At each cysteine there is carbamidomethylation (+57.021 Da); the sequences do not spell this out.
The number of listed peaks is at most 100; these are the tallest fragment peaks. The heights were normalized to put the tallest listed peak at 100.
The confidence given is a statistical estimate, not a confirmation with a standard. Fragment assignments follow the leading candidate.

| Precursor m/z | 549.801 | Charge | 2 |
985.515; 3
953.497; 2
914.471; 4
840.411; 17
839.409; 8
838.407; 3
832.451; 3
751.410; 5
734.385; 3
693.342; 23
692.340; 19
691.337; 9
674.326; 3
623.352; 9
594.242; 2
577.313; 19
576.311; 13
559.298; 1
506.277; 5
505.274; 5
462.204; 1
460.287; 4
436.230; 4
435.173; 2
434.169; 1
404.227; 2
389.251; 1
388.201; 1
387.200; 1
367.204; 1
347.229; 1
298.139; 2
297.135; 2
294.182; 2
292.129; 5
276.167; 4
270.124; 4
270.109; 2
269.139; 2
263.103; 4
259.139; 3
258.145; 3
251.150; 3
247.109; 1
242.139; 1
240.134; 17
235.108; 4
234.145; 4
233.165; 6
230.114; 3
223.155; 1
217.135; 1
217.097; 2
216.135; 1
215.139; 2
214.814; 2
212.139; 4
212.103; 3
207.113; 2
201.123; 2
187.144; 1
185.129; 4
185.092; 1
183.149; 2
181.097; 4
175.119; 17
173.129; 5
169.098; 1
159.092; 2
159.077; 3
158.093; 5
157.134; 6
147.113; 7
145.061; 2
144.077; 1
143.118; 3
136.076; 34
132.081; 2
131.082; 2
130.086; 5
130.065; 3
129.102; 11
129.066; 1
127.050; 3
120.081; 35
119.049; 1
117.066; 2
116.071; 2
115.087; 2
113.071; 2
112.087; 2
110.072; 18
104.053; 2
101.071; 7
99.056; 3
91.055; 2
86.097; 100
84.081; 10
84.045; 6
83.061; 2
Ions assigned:
* 84.045 = Q-NH3 immonium
* 86.097 = L/I immonium
* 101.071 = Q immonium
* 112.087 = R-NH3 immonium
* 136.076 = Y immonium
* 157.134 = a(2)
* 158.093 = y(1)-NH3
* 175.119 = y(1)
* 185.129 = b(2)
* 367.204 = y(6)-H2O^2
* 389.251 = y(3)
* 460.287 = y(4)
* 623.352 = y(5)
* 692.340 = b(6)-H2O
* 734.385 = y(6)-NH3
* 751.410 = y(6)
* 914.471 = y(7)
* 985.515 = y(8)
Ranking:
#1 IAYQYATIR, 0.95
Chemical formula: C51H79N13O14
Calculated mass: 1097.5869 Da
Matched intensity: 39%
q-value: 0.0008
Protein: Glucose-6-phosphate isomerase (pgi, P64194)
Species: Staphylococcus aureus
Measured neutral mass: 1097.587 Da
Specificity: one end was not made by the enzyme
Residues whose order the peaks leave open: T7-I8

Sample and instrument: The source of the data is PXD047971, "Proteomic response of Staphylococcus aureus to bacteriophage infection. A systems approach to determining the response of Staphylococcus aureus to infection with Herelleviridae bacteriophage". In terms of species, the sample is from Staphylococcus aureus. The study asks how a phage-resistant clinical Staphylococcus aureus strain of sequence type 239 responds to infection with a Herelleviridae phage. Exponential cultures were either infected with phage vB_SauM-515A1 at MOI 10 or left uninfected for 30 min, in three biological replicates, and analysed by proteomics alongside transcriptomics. Recorded for this sample: strain: SA191REV (sequence type 239); material: cells; medium: LB. The digest was prepared with trypsin. Measured on Q Exactive HF.